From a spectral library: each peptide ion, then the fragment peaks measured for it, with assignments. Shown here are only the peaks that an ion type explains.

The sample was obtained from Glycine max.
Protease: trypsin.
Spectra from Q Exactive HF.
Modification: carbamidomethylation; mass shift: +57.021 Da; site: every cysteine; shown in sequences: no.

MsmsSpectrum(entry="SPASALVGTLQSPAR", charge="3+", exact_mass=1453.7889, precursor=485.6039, ions=[
    (101.07, 305, "imm(Q)"),
    (157.10, 273, "a2+"),
    (158.09, 166, "y1-NH3+"),
    (175.12, 999, "y1+"),
    (185.09, 253, "b2+"),
    (256.13, 225, "b3+"),
    (326.18, 200, "y3-NH3+"),
    (343.21, 408, "y3+"),
    (396.19, 198, "b5-H2O+"),
    (430.24, 720, "y4+"),
    (527.29, 367, "b6+"),
    (540.29, 170, "y5-H2O+"),
    (541.27, 256, "y5-NH3+"),
    (558.30, 810, "y5+"),
    (671.38, 169, "y6+")
])
Confidence: high

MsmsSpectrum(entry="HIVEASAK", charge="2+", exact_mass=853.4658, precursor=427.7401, ions=[
    (60.05, 131, "imm(S)"),
    (72.08, 150, "imm(V)"),
    (84.04, 44, "imm(E-H2O)"),
    (84.08, 428, "imm(K-NH3)"),
    (86.10, 279, "imm(L/I)"),
    (102.06, 26, "imm(E)"),
    (110.07, 999, "imm(H)"),
    (129.10, 570, "y1-H2O+"),
    (130.09, 305, "y1-NH3+"),
    (147.11, 545, "y1+"),
    (200.14, 27, "y2-H2O+"),
    (201.12, 40, "y2-NH3+"),
    (218.15, 126, "y2+"),
    (223.15, 574, "a2+"),
    (251.15, 262, "b2+"),
    (300.15, 32, "int. VEA"),
    (305.18, 91, "y3+"),
    (332.21, 37, "b3-H2O+"),
    (350.22, 37, "b3+"),
    (376.22, 91, "y4+"),
    (505.26, 31, "y5+"),
    (604.33, 150, "y6+"),
    (717.41, 34, "y7+")
])
Confidence: high

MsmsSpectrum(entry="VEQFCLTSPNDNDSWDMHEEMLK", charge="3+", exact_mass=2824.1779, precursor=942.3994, ions=[
    (201.12, 889, "a2+"),
    (212.10, 264, "int. PN"),
    (229.12, 779, "b2+"),
    (230.08, 111, "int. ND"),
    (240.10, 265, "int. EQ-H2O"),
    (246.13, 268, "int. CL-CO"),
    (248.14, 520, "int. QF-CO"),
    (258.11, 286, "int. EQ"),
    (260.20, 264, "y2+"),
    (274.12, 217, "int. CL"),
    (276.13, 454, "int. QF"),
    (308.11, 549, "int. FC"),
    (327.13, 456, "int. PND"),
    (357.18, 999, "b3+"),
    (375.17, 172, "int. CLT"),
    (391.24, 168, "y3+"),
    (520.28, 269, "y4+"),
    (556.20, 550, "int. PNDND"),
    (649.32, 222, "y5+"),
    (786.38, 264, "y6+"),
    (917.42, 470, "y7+"),
    (1032.45, 627, "y8+"),
    (1218.54, 478, "y9+"),
    (1305.57, 617, "y10+"),
    (1420.58, 274, "y11+"),
    (1534.63, 246, "y12+")
])
Confidence: high

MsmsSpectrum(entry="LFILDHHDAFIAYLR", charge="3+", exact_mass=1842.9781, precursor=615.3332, ions=[
    (136.08, 453, "imm(Y)"),
    (157.13, 62, "int. IA-CO"),
    (158.09, 57, "y1-NH3+"),
    (175.12, 520, "y1+"),
    (185.13, 62, "int. IA"),
    (201.12, 175, "int. LD-CO"),
    (225.10, 53, "int. DH-CO"),
    (229.12, 99, "int. LD"),
    (233.16, 999, "a2+"),
    (253.09, 210, "int. DH"),
    (261.16, 488, "b2+"),
    (271.17, 52, "y2-NH3+"),
    (275.13, 116, "int. HH"),
    (288.20, 93, "y2+"),
    (366.18, 122, "int. LDH"),
    (451.27, 167, "y3+"),
    (522.31, 308, "y4+"),
    (553.30, 168, "y9++"),
    (621.82, 247, "y10++"),
    (635.39, 196, "y5+"),
    (735.88, 121, "y12++"),
    (782.46, 129, "y6+"),
    (792.43, 175, "y13++"),
    (853.50, 305, "y7+"),
    (968.52, 413, "y8+"),
    (1105.58, 393, "y9+")
])
Confidence: high

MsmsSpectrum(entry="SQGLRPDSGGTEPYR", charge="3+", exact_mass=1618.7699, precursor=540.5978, ions=[
    (112.09, 57, "imm(R-NH3)"),
    (136.08, 456, "imm(Y)"),
    (143.12, 280, "int. GL-CO"),
    (159.08, 61, "int. GT"),
    (171.11, 67, "int. GL"),
    (175.12, 426, "y1+"),
    (198.09, 56, "b2-H2O+"),
    (199.07, 184, "b2-NH3+"),
    (213.09, 123, "int. PD"),
    (216.10, 487, "b2+"),
    (227.10, 166, "int. EP"),
    (231.10, 56, "int. TE"),
    (273.12, 64, "b3+"),
    (327.21, 193, "int. GLR"),
    (418.21, 166, "y3-NH3+"),
    (435.23, 999, "y3+"),
    (546.27, 60, "y4-H2O+"),
    (564.28, 235, "y4+"),
    (702.85, 678, "y13++"),
    (722.35, 64, "y6+"),
    (866.39, 242, "y8+")
])
Confidence: high